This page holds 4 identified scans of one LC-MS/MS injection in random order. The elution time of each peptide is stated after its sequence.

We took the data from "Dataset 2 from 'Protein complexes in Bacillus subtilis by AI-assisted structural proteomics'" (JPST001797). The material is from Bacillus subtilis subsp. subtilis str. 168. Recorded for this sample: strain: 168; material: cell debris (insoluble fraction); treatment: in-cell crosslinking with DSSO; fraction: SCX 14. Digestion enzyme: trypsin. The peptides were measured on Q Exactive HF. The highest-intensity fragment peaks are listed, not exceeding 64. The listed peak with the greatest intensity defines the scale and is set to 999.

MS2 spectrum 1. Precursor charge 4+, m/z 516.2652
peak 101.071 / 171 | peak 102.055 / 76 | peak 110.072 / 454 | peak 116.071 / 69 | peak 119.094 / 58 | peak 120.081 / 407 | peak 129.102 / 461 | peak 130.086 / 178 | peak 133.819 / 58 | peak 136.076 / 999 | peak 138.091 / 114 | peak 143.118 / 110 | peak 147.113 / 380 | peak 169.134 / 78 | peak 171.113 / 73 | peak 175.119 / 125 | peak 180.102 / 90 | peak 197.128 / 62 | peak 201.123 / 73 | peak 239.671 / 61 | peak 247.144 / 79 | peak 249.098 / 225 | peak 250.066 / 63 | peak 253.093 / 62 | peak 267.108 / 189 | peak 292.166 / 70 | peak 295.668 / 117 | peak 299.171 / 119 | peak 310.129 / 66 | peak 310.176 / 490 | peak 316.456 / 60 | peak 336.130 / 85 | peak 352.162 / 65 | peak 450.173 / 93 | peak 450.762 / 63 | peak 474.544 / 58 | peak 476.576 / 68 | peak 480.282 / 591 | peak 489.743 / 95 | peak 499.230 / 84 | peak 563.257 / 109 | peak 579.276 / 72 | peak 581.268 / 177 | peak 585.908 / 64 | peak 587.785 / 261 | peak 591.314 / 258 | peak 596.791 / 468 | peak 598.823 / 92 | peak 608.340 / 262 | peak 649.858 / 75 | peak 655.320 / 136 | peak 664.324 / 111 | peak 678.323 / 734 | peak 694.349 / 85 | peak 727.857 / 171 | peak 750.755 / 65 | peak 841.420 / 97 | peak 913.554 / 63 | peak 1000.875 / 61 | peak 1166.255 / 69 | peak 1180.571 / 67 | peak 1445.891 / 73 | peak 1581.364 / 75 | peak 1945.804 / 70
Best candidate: EHSNILFHVDYVQGIYK - 99%
Fragment annotation:
peak 101.071 / 171 "imm(Q)" | peak 102.055 / 76 "a1" | peak 110.072 / 454 "imm(H)" | peak 116.071 / 69 "?" | peak 119.094 / 58 "?" | peak 120.081 / 407 "imm(F)" | peak 129.102 / 461 "y1-H2O" | peak 130.086 / 178 "y1-NH3" | peak 133.819 / 58 "?" | peak 136.076 / 999 "imm(Y)" | peak 138.091 / 114 "?" | peak 143.118 / 110 "GI-CO internal" | peak 147.113 / 380 "y1" | peak 169.134 / 78 "?" | peak 171.113 / 73 "GI internal" | peak 175.119 / 125 "?" | peak 180.102 / 90 "?" | peak 197.128 / 62 "?" | peak 201.123 / 73 "?" | peak 239.671 / 61 "?" | peak 247.144 / 79 "?" | peak 249.098 / 225 "b2-H2O" | peak 250.066 / 63 "?" | peak 253.093 / 62 "?" | peak 267.108 / 189 "b2" | peak 292.166 / 70 "y2-H2O" | peak 295.668 / 117 "?" | peak 299.171 / 119 "QGI internal" | peak 310.129 / 66 "?" | peak 310.176 / 490 "y2" | peak 316.456 / 60 "?" | peak 336.130 / 85 "b3-H2O" | peak 352.162 / 65 "HVD internal" | peak 450.173 / 93 "b4-H2O" | peak 450.762 / 63 "?" | peak 474.544 / 58 "?" | peak 476.576 / 68 "?" | peak 480.282 / 591 "y4" | peak 489.743 / 95 "b8++" | peak 499.230 / 84 "FHVD internal" | peak 563.257 / 109 "b5-H2O" | peak 579.276 / 72 "?" | peak 581.268 / 177 "b5" | peak 585.908 / 64 "?" | peak 587.785 / 261 "b10-H2O++" | peak 591.314 / 258 "y5-NH3" | peak 596.791 / 468 "b10++" | peak 598.823 / 92 "?" | peak 608.340 / 262 "y5" | peak 649.858 / 75 "?" | peak 655.320 / 136 "?" | peak 664.324 / 111 "?" | peak 678.323 / 734 "b11++" | peak 694.349 / 85 "b6" | peak 727.857 / 171 "b12++" | peak 750.755 / 65 "?" | peak 841.420 / 97 "b7" | peak 913.554 / 63 "?" | peak 1000.875 / 61 "?" | peak 1166.255 / 69 "?" | peak 1180.571 / 67 "?" | peak 1445.891 / 73 "?" | peak 1581.364 / 75 "?" | peak 1945.804 / 70 "?"
Eluted at 57.8 min

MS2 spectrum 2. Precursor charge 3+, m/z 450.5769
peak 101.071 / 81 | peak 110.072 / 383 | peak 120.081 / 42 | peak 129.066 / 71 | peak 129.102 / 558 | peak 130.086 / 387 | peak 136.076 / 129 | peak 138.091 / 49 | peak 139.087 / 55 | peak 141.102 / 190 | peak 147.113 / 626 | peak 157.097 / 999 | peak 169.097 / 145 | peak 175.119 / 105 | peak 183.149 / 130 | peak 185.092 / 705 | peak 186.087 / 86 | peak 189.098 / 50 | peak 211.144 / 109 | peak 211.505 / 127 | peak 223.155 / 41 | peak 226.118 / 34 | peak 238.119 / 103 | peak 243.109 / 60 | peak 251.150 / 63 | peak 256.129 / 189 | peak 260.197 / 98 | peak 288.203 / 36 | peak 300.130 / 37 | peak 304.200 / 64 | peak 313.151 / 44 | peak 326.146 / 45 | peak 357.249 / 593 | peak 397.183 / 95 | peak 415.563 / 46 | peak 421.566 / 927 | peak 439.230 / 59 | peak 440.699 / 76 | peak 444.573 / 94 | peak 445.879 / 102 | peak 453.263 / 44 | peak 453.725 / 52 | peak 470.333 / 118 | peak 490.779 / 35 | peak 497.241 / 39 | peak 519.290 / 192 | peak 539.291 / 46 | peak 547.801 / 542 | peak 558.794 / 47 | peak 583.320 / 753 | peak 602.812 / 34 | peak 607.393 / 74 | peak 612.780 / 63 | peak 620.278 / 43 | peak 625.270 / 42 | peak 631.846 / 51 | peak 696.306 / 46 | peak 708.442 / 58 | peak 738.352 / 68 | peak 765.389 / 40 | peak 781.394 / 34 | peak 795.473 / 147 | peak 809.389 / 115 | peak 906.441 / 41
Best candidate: SPAGGGQSTHLPLK - 99%
Fragment annotation:
peak 101.071 / 81 "imm(Q)" | peak 110.072 / 383 "imm(H)" | peak 120.081 / 42 "?" | peak 129.066 / 71 "AG internal" | peak 129.102 / 558 "y1-H2O" | peak 130.086 / 387 "y1-NH3" | peak 136.076 / 129 "?" | peak 138.091 / 49 "?" | peak 139.087 / 55 "?" | peak 141.102 / 190 "PA-CO internal" | peak 147.113 / 626 "y1" | peak 157.097 / 999 "a2" | peak 169.097 / 145 "PA internal" | peak 175.119 / 105 "?" | peak 183.149 / 130 "LP-CO internal" | peak 185.092 / 705 "b2" | peak 186.087 / 86 "GQ internal" | peak 189.098 / 50 "?" | peak 211.144 / 109 "LP internal" | peak 211.505 / 127 "?" | peak 223.155 / 41 "HL-CO internal" | peak 226.118 / 34 "PAG internal" | peak 238.119 / 103 "b3-H2O" | peak 243.109 / 60 "GGQ internal" | peak 251.150 / 63 "HL internal" | peak 256.129 / 189 "b3" | peak 260.197 / 98 "y2" | peak 288.203 / 36 "?" | peak 300.130 / 37 "GGGQ internal" | peak 304.200 / 64 "y5++" | peak 313.151 / 44 "b4" | peak 326.146 / 45 "STH internal" | peak 357.249 / 593 "y3" | peak 397.183 / 95 "?" | peak 415.563 / 46 "?" | peak 421.566 / 927 "y13+++" | peak 439.230 / 59 "STHL internal" | peak 440.699 / 76 "b10++" | peak 444.573 / 94 "precursor-H2O+++" | peak 445.879 / 102 "?" | peak 453.263 / 44 "y8-H2O++" | peak 453.725 / 52 "?" | peak 470.333 / 118 "y4" | peak 490.779 / 35 "y9++" | peak 497.241 / 39 "b11++" | peak 519.290 / 192 "y10++" | peak 539.291 / 46 "y11-NH3++" | peak 547.801 / 542 "y11++" | peak 558.794 / 47 "?" | peak 583.320 / 753 "y12++" | peak 602.812 / 34 "?" | peak 607.393 / 74 "y5" | peak 612.780 / 63 "?" | peak 620.278 / 43 "?" | peak 625.270 / 42 "?" | peak 631.846 / 51 "y13++" | peak 696.306 / 46 "?" | peak 708.442 / 58 "y6" | peak 738.352 / 68 "?" | peak 765.389 / 40 "?" | peak 781.394 / 34 "?" | peak 795.473 / 147 "y7" | peak 809.389 / 115 "?" | peak 906.441 / 41 "?"
Eluted at 20.7 min

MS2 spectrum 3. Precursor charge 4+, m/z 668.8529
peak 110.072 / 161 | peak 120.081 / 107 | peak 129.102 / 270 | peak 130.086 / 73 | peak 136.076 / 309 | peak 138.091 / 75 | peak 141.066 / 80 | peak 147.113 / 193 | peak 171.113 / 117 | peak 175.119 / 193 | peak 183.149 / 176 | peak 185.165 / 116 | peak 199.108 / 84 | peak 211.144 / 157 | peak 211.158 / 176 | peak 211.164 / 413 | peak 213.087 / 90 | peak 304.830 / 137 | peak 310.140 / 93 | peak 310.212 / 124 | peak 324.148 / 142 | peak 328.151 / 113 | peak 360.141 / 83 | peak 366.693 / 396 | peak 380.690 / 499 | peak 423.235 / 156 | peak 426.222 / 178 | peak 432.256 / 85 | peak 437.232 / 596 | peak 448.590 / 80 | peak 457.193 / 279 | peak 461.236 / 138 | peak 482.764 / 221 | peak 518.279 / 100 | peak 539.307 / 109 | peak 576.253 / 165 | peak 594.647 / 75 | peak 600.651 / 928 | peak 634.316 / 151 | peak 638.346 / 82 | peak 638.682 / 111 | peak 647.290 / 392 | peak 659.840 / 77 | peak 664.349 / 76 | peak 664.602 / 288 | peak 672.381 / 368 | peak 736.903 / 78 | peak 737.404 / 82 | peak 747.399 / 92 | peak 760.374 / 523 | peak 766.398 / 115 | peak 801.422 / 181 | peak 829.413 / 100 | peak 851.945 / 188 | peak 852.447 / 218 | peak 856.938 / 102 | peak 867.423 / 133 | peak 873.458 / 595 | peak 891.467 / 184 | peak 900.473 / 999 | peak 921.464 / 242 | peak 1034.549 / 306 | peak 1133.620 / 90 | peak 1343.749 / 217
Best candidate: VSDHHAIIPTEEPLVLSSLSDKER - 99%
Fragment annotation:
peak 110.072 / 161 "imm(H)" | peak 120.081 / 107 "?" | peak 129.102 / 270 "?" | peak 130.086 / 73 "?" | peak 136.076 / 309 "?" | peak 138.091 / 75 "?" | peak 141.066 / 80 "?" | peak 147.113 / 193 "?" | peak 171.113 / 117 "PT-CO internal" | peak 175.119 / 193 "y1" | peak 183.149 / 176 "IP-CO internal" | peak 185.165 / 116 "?" | peak 199.108 / 84 "PT internal" | peak 211.144 / 157 "IP internal" | peak 211.158 / 176 "?" | peak 211.164 / 413 "?" | peak 213.087 / 90 "?" | peak 304.830 / 137 "?" | peak 310.140 / 93 "PTE-H2O internal" | peak 310.212 / 124 "PLV internal" | peak 324.148 / 142 "b6++" | peak 328.151 / 113 "PTE internal" | peak 360.141 / 83 "TEE internal" | peak 366.693 / 396 "?" | peak 380.690 / 499 "b7++" | peak 423.235 / 156 "?" | peak 426.222 / 178 "?" | peak 432.256 / 85 "y3" | peak 437.232 / 596 "b8++" | peak 448.590 / 80 "y12+++" | peak 457.193 / 279 "PTEE internal" | peak 461.236 / 138 "y8++" | peak 482.764 / 221 "?" | peak 518.279 / 100 "?" | peak 539.307 / 109 "?" | peak 576.253 / 165 "b5" | peak 594.647 / 75 "?" | peak 600.651 / 928 "y16+++" | peak 634.316 / 151 "y5" | peak 638.346 / 82 "y17+++" | peak 638.682 / 111 "y17+++ M+1" | peak 647.290 / 392 "b6" | peak 659.840 / 77 "?" | peak 664.349 / 76 "precursor-H2O++++" | peak 664.602 / 288 "precursor-NH3++++" | peak 672.381 / 368 "y12++" | peak 736.903 / 78 "y13++" | peak 737.404 / 82 "y13++ M+1" | peak 747.399 / 92 "y6" | peak 760.374 / 523 "b7" | peak 766.398 / 115 "?" | peak 801.422 / 181 "y14++" | peak 829.413 / 100 "?" | peak 851.945 / 188 "y15++" | peak 852.447 / 218 "y15++ M+1" | peak 856.938 / 102 "?" | peak 867.423 / 133 "?" | peak 873.458 / 595 "b8" | peak 891.467 / 184 "y16-H2O++" | peak 900.473 / 999 "y16++" | peak 921.464 / 242 "y8" | peak 1034.549 / 306 "y9" | peak 1133.620 / 90 "y10" | peak 1343.749 / 217 "y12"
Eluted at 52.9 min

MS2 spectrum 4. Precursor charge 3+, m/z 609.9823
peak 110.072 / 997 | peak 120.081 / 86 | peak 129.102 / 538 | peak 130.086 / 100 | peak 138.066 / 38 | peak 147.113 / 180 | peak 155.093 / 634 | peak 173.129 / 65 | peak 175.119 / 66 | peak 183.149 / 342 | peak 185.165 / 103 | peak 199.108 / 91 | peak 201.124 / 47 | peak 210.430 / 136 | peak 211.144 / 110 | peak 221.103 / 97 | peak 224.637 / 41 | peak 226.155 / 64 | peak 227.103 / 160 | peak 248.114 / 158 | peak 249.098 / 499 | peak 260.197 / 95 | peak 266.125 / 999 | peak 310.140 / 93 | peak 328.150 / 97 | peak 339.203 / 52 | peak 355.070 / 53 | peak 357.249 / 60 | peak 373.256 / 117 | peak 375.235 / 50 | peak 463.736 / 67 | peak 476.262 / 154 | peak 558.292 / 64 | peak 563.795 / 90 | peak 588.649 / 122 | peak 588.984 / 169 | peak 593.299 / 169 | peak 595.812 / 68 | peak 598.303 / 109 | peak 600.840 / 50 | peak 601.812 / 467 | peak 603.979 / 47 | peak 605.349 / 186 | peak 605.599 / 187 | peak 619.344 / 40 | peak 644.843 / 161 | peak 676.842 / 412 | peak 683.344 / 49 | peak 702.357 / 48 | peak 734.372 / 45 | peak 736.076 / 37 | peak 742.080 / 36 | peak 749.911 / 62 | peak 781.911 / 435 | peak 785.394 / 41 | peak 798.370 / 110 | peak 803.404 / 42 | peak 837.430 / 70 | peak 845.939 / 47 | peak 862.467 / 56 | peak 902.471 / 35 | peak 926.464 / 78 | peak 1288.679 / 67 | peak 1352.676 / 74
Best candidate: HQPIPETVKDEFM(+15.99)LK - 99%
Fragment annotation:
peak 110.072 / 997 "imm(H)" | peak 120.081 / 86 "imm(F)" | peak 129.102 / 538 "y1-H2O" | peak 130.086 / 100 "y1-NH3" | peak 138.066 / 38 "?" | peak 147.113 / 180 "y1" | peak 155.093 / 634 "?" | peak 173.129 / 65 "TV-CO internal" | peak 175.119 / 66 "?" | peak 183.149 / 342 "PI-CO internal" | peak 185.165 / 103 "?" | peak 199.108 / 91 "PE-CO internal" | peak 201.124 / 47 "TV internal" | peak 210.430 / 136 "?" | peak 211.144 / 110 "PI internal" | peak 221.103 / 97 "?" | peak 224.637 / 41 "?" | peak 226.155 / 64 "?" | peak 227.103 / 160 "PE internal" | peak 248.114 / 158 "b2-H2O" | peak 249.098 / 499 "b2-NH3" | peak 260.197 / 95 "y2" | peak 266.125 / 999 "b2" | peak 310.140 / 93 "PET-H2O internal" | peak 328.150 / 97 "PET internal" | peak 339.203 / 52 "QPI internal" | peak 355.070 / 53 "?" | peak 357.249 / 60 "?" | peak 373.256 / 117 "?" | peak 375.235 / 50 "?" | peak 463.736 / 67 "y7++" | peak 476.262 / 154 "b4" | peak 558.292 / 64 "?" | peak 563.795 / 90 "y9++" | peak 588.649 / 122 "precursor-CH4SO+++" | peak 588.984 / 169 "precursor-CH4SO+++ M+1" | peak 593.299 / 169 "?" | peak 595.812 / 68 "?" | peak 598.303 / 109 "?" | peak 600.840 / 50 "?" | peak 601.812 / 467 "?" | peak 603.979 / 47 "precursor-H2O+++" | peak 605.349 / 186 "?" | peak 605.599 / 187 "?" | peak 619.344 / 40 "y5-CH4SO" | peak 644.843 / 161 "y11-CH4SO++" | peak 676.842 / 412 "y11++" | peak 683.344 / 49 "y5" | peak 702.357 / 48 "b6" | peak 734.372 / 45 "y6-CH4SO" | peak 736.076 / 37 "?" | peak 742.080 / 36 "?" | peak 749.911 / 62 "y13-CH4SO++" | peak 781.911 / 435 "y13++" | peak 785.394 / 41 "b7-H2O" | peak 798.370 / 110 "y6" | peak 803.404 / 42 "b7" | peak 837.430 / 70 "y14-NH3++" | peak 845.939 / 47 "y14++" | peak 862.467 / 56 "y7-CH4SO" | peak 902.471 / 35 "b8" | peak 926.464 / 78 "y7" | peak 1288.679 / 67 "y11-CH4SO" | peak 1352.676 / 74 "y11"
Eluted at 42.9 min